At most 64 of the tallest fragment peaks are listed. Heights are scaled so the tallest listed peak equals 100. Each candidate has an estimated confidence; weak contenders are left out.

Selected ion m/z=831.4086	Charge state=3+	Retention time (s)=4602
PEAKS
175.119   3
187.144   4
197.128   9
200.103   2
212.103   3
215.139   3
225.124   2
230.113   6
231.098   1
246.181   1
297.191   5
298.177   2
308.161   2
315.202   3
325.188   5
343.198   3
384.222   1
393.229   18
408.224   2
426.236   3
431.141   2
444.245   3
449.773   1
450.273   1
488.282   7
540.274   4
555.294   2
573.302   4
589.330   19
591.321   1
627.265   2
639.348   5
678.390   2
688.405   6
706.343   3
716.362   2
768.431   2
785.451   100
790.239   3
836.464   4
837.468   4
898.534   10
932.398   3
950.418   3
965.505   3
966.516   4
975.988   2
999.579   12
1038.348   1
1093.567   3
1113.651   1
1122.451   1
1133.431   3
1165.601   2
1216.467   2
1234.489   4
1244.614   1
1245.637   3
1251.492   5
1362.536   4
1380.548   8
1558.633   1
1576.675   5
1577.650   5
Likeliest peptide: AGTITFDDEDGEELTLPVTGGQVK (confidence 0.99)
Elemental formula: C107H170N26O42 | Precursor mass error: +3.0 ppm | Matched intensity: 78% | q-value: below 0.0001 | From protein: Lysine--tRNA ligase (lysS, A1B1N2) | Position in protein: 208-231 | Precursor neutral mass: 2491.204 Da | Order taken from the database: A1-T3, D8-E9, D10-G11, G20-Q22, V23-K24
Fragment matches: {"187.144": "int(TI-CO)", "197.128": "int(PV)", "212.103": "b3-H2O", "215.139": "int(TI)", "230.113": "b3", "246.181": "y2", "298.177": "int(PVT)", "315.202": "a4", "325.188": "b4-H2O", "343.198": "b4", "384.222": "y8-H2O++", "393.229": "y8++", "426.236": "b5-H2O", "431.141": "int(EDGE)", "444.245": "b5", "449.773": "y9++", "450.273": "y9++ isotope", "488.282": "y5", "540.274": "int(PVTGGQ)", "573.302": "b6-H2O", "589.330": "y6", "591.321": "b6", "688.405": "y7", "706.343": "b7", "768.431": "y8-NH3", "785.451": "y8", "898.534": "y9", "932.398": "b9-H2O", "950.418": "b9", "999.579": "y10", "1122.451": "b11", "1251.492": "b12", "1362.536": "b13-H2O", "1380.548": "b13", "1576.675": "b15-H2O"}

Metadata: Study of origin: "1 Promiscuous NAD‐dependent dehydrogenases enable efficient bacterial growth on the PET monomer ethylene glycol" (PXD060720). The biological source of the sample is Paracoccus denitrificans SD1. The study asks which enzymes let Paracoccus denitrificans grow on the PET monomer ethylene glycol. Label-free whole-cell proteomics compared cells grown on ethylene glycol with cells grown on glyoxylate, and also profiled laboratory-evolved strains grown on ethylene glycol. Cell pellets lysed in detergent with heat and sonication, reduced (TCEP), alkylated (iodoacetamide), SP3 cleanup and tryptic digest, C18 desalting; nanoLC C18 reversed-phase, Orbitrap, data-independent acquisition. Experimental condition: material: cells. The proteins underwent trypsin digestion. Run on Orbitrap Exploris 480, fragmented with HCD.